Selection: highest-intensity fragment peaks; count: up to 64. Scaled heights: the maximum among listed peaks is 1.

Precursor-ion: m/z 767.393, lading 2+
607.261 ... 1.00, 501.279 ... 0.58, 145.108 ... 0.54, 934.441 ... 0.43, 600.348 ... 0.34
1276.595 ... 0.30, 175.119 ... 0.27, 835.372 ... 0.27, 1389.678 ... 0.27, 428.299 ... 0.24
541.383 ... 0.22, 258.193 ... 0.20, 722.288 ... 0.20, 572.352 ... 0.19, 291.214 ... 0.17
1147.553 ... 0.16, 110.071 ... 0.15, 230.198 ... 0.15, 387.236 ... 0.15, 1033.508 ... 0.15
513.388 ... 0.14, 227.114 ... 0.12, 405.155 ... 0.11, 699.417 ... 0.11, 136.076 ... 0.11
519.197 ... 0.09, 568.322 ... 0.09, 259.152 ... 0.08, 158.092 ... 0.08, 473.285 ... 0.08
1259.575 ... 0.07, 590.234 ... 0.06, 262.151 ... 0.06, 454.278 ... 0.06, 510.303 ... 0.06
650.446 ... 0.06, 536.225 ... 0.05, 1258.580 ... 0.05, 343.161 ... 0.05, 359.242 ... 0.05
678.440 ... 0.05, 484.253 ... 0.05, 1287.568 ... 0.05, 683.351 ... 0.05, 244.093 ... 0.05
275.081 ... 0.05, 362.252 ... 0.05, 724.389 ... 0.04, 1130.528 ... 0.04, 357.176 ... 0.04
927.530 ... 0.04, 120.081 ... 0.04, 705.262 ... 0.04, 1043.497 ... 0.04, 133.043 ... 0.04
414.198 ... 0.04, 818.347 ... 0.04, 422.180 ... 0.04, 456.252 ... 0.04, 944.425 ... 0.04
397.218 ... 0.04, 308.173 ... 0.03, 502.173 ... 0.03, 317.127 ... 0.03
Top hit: [+144.1021]-IENVVLDANC[+57.0215]SR
Confidence: confident
PTMs: an iTRAQ 4-plex tag on the N-terminus and carbamidomethylation on C10; Elemental formula: C60[13C]3H108N19[15N]O22S; Share of listed intensity explained: 73%; Source protein: Polyadenylate-binding protein-interacting protein 1 (Paip1, Q8VE62); Location: 270-281; Protein's organism: Mus musculus; Neutral mass: 1532.771 Da
Interpreted peaks:
  133.04 imm. C(cam)
  145.11 tag ion
  158.09 y1-NH3
  175.12 y1
  230.20 a1
  244.09 int(EN)
  258.19 b1
  262.15 y2
  275.08 int(NC[+57.0215])
  343.16 int(ENV)
  359.24 a2
  387.24 b2
  405.16 y3-NH3
  414.20 int(LDAN)
  422.18 y3
  473.29 a3
  484.25 b3-NH3
  501.28 b3
  519.20 y4-NH3
  536.23 y4
  572.35 a4
  590.23 y5-NH3
  600.35 b4
  607.26 y5
  699.42 b5
  705.26 y6-NH3
  722.29 y6
  818.35 y7-NH3
  835.37 y7
  927.53 b7
  934.44 y8
  1033.51 y9
  1130.53 y10-NH3
  1147.55 y10
  1258.58 y11-H2O
  1259.58 y11-NH3
  1276.60 y11

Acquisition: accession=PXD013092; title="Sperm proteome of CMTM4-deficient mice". Sample species: Mus musculus. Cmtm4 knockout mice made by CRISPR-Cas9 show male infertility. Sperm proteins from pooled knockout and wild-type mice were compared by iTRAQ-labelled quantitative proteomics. The sample: material: sperm; itraq mix: Cmtm4 knockout and wild type. Protease for the digest: trypsin. Source instrument: Q Exactive.